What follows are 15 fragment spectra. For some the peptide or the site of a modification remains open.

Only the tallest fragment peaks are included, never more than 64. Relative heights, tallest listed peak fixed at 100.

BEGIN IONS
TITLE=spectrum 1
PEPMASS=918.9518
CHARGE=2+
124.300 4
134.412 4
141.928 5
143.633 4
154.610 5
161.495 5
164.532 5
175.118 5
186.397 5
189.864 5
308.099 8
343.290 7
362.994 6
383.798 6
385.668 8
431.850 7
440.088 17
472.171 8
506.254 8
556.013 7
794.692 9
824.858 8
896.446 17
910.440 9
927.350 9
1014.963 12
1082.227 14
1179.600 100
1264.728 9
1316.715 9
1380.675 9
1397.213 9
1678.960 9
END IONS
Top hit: VLDENSPSVGYGITTER
Estimated probability: 0.90
PTMs: none | Share of listed intensity explained: 42% | Order taken from the database: V1-E4, N5-S6, P7-V9, G10-I13, T14-E16
Assigned peaks: y1 at 175.118; y4 at 506.254; y8 at 896.446; parent-NH3 2+ at 910.440; y11 at 1179.600; y13 at 1380.675

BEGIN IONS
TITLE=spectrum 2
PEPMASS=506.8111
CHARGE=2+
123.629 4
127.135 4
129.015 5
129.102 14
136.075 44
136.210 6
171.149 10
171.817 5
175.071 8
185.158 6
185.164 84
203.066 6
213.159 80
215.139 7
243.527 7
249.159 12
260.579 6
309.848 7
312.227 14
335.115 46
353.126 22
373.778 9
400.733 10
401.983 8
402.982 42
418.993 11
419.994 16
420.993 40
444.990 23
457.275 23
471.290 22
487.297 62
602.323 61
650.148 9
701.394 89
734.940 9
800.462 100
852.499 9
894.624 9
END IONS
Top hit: VLVVDSRPK
Estimated probability: 0.99
PTMs: none | Share of listed intensity explained: 58% | Order taken from the database: S6-K9
Assigned peaks: y1-H2O at 129.102; internal-DS-CO at 175.071; a2 at 185.164; internal-DS at 203.066; b2 at 213.159; b3 at 312.227; y7 2+ at 400.733; y8 2+ at 457.275; y4 at 487.297; y5 at 602.323; y6 at 701.394; y7 at 800.462

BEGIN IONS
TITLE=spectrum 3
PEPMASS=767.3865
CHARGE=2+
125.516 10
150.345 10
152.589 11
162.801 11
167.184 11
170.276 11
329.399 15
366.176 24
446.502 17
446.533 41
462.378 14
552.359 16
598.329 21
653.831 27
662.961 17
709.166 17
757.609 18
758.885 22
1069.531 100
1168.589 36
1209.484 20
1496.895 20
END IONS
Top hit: EVHVEENVAAPSPR
Estimated probability: 0.60
Assigned peaks: b3 at 366.176; y6 at 598.329; parent-NH3 2+ at 758.885; y10 at 1069.531; y11 at 1168.589

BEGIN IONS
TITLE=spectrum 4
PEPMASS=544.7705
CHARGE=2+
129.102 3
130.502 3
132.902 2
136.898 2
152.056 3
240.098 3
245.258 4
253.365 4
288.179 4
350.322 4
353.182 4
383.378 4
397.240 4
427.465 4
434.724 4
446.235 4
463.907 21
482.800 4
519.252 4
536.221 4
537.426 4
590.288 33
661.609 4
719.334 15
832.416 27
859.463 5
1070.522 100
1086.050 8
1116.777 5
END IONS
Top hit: QQLEASEQR
Estimated probability: 0.99
PTMs: none | Share of listed intensity explained: 30% | Order taken from the database: S6-R9
Assigned peaks: b2-NH3 at 240.098; b3-NH3 at 353.182; y4 at 519.252; y5 at 590.288; y6 at 719.334; y7 at 832.416

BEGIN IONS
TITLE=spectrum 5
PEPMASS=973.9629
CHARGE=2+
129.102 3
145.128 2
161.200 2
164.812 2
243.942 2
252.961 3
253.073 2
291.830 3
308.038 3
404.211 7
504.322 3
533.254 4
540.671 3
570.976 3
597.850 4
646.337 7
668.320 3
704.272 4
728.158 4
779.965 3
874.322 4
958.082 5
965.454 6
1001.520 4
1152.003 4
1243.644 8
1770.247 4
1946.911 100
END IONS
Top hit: (ac)-SDSDKELENQIIEAGEK
Estimated probability: 0.90
PTMs: acetylation on the N-terminus | Share of listed intensity explained: 67% | Order taken from the database: S1-E6, L7-E8, N9-I11, A14-K17
Assigned peaks: y1-H2O at 129.102; y4 at 404.211; y5 at 533.254; y6 at 646.337; b6 at 704.272; y9 at 1001.520; y11 at 1243.644; parent at 1946.911

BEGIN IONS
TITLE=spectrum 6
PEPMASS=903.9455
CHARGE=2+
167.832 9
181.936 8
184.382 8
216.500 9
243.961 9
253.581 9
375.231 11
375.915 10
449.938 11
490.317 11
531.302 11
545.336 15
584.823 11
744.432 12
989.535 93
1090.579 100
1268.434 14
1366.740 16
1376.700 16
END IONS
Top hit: ATEEGTQTSSAAQGLTVR
Estimated probability: 0.90
PTMs: none | Share of listed intensity explained: 65% | Order taken from the database: A1-E4, G5-Q7, S9-A11, A12-Q13, G14-L15, T16-R18
Assigned peaks: y3 at 375.231; y5 at 545.336; y7 at 744.432; y10 at 989.535; y11 at 1090.579; y14 at 1376.700

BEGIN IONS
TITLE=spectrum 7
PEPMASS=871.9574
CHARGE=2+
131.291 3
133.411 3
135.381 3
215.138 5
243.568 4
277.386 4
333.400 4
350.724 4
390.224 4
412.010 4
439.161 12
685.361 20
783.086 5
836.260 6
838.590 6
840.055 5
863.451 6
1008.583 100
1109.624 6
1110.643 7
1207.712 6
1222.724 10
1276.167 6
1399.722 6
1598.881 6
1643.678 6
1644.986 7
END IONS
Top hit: QNYDLTPLIAPNLDR
Estimated probability: 0.90
PTMs: none | Share of listed intensity explained: 57% | Order taken from the database: Q1-D4, P7-I9, A10-R15
Assigned peaks: internal-LT at 215.138; y6 at 685.361; parent-NH3 2+ at 863.451; y9 at 1008.583; y10 at 1109.624; y11 at 1222.724

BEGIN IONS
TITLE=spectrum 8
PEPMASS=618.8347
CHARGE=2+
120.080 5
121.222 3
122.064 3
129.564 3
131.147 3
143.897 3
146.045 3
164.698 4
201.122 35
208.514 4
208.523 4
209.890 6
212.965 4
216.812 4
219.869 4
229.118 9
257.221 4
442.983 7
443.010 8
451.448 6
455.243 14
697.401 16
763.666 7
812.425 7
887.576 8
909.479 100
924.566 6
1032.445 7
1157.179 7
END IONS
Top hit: DIVPDVYLFR
Estimated probability: 0.90
PTMs: none | Share of listed intensity explained: 63% | Order taken from the database: D1-I2, V6-R10
Assigned peaks: F immonium at 120.080; a2 at 201.122; b2 at 229.118; y7 2+ at 455.243; y5 at 697.401; y6 at 812.425; y7 at 909.479

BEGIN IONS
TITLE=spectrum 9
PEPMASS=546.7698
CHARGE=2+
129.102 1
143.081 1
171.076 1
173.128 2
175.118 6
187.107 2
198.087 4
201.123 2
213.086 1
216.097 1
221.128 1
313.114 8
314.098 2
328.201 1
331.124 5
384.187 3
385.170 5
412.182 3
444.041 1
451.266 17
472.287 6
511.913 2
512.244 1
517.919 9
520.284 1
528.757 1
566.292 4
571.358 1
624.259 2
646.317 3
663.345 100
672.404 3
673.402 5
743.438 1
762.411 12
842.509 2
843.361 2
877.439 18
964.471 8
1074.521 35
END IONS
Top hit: QSDVPDIYR
Estimated probability: 0.99
PTMs: none | Share of listed intensity explained: 68% | Order taken from the database: I7-Y8
Assigned peaks: y1 at 175.118; b2-H2O at 198.087; internal-PD at 213.086; b2 at 216.097; b3-H2O at 313.114; b3-NH3 at 314.098; b3 at 331.124; b4-H2O at 412.182; y3 at 451.266; y4 at 566.292; b6-H2O at 624.259; y5-NH3 at 646.317; y5 at 663.345; y6 at 762.411; y7 at 877.439; y8 at 964.471

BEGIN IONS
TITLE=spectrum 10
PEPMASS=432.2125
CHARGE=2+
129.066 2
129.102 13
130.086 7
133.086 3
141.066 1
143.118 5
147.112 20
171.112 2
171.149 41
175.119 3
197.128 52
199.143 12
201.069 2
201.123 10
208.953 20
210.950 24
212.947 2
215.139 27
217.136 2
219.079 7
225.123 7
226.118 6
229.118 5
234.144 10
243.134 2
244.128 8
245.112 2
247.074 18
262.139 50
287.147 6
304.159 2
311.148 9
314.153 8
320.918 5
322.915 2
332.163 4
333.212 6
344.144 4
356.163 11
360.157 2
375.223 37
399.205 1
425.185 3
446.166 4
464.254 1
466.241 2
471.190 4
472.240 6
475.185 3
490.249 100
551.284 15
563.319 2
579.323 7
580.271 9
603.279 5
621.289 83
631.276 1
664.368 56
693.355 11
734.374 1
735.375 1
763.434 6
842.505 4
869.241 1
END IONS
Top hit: ELMDLDK
Estimated probability: 0.99
PTMs: none | Share of listed intensity explained: 56% | Order taken from the database: none
Assigned peaks: y1-H2O at 129.102; y1-NH3 at 130.086; y1 at 147.112; internal-DL-CO at 201.123; a2 at 215.139; internal-MD-CO at 219.079; b2-H2O at 225.123; internal-DL at 229.118; b2 at 243.134; y2-H2O at 244.128; y2-NH3 at 245.112; internal-MD at 247.074; y2 at 262.139; y5 2+ at 311.148; internal-DLD at 344.144; b3-H2O at 356.163; internal-LMD at 360.157; y3 at 375.223; b4-H2O at 471.190; y4-H2O at 472.240; internal-MDLD at 475.185; y4 at 490.249; y5-H2O at 603.279; y5 at 621.289; y6 at 734.374

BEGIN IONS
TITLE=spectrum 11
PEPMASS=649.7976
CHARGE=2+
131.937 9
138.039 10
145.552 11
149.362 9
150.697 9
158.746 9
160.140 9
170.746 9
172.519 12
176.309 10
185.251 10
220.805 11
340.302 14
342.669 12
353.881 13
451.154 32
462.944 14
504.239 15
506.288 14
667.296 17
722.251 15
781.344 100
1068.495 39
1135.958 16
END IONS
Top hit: ETSSLNYEEAR
Estimated probability: 0.90
PTMs: none | Share of listed intensity explained: 41% | Order taken from the database: E1-T2, S3-L5, E8-R11
Assigned peaks: y4 at 504.239; y5 at 667.296; y6 at 781.344; y9 at 1068.495

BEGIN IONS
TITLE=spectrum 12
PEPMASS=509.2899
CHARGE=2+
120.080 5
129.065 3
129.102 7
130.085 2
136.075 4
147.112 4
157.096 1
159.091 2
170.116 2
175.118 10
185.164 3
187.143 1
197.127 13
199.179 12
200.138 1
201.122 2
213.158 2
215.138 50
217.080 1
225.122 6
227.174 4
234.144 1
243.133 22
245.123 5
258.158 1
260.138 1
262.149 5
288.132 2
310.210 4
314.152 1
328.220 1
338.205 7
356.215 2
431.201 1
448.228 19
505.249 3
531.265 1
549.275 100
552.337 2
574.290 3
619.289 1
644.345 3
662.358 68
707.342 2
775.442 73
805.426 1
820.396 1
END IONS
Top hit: EIIITWSR
Estimated probability: 0.99
PTMs: none | Share of listed intensity explained: 85% | Order taken from the database: E1-I2
Assigned peaks: W immonium at 159.091; y1 at 175.118; internal-II-CO at 199.179; a2 at 215.138; b2-H2O at 225.122; internal-II at 227.174; b2 at 243.133; y2-NH3 at 245.123; internal-TW-CO at 260.138; y2 at 262.149; internal-TW at 288.132; a3 at 328.220; b3-H2O at 338.205; b3 at 356.215; y3-NH3 at 431.201; y3 at 448.228; y4-H2O at 531.265; y4 at 549.275; b5-H2O at 552.337; y5-H2O at 644.345; y5 at 662.358; y6 at 775.442

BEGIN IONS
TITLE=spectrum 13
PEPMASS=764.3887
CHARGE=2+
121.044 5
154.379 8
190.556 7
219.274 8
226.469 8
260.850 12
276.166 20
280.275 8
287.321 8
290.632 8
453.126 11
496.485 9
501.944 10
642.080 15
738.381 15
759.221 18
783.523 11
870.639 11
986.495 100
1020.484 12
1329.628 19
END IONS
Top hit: VVDDITFLSFDTR
Estimated probability: 0.90
PTMs: none | Share of listed intensity explained: 48% | Order taken from the database: D3-I5, T6-F7, L8-D11, T12-R13
Assigned peaks: y2 at 276.166; y6 at 738.381; y8 at 986.495; y11 at 1329.628

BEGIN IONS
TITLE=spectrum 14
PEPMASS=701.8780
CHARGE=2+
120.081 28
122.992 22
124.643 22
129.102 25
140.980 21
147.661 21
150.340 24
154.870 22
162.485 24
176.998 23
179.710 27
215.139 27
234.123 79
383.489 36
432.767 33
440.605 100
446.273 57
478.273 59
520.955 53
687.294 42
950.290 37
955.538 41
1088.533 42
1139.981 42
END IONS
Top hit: KSVYANYAAFIR
Estimated probability: 0.60
Assigned peaks: F immonium at 120.081; b4 at 478.273; y9 at 1088.533

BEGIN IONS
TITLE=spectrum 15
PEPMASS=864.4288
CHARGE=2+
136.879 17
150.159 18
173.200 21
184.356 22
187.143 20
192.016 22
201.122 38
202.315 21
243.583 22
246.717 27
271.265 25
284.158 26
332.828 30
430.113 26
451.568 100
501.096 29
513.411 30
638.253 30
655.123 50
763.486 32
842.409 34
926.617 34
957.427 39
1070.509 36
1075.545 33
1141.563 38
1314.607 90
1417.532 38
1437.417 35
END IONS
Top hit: TVTIGDAIDGGEFSFAK
Estimated probability: 0.90
PTMs: none | Share of listed intensity explained: 21% | Order taken from the database: T1-V2, T3-D6, G10-K17
Assigned peaks: b2 at 201.122; b3-H2O at 284.158; y8 at 842.409; y9 at 957.427; y10 at 1070.509; y11 at 1141.563

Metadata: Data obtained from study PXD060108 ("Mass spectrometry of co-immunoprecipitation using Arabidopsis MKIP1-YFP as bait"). organism=Arabidopsis thaliana. Digestion protease: trypsin. These spectra were measured on Q Exactive. Multiply charged fragments may be listed at their singly charged m/z, since the data were charge-deconvoluted.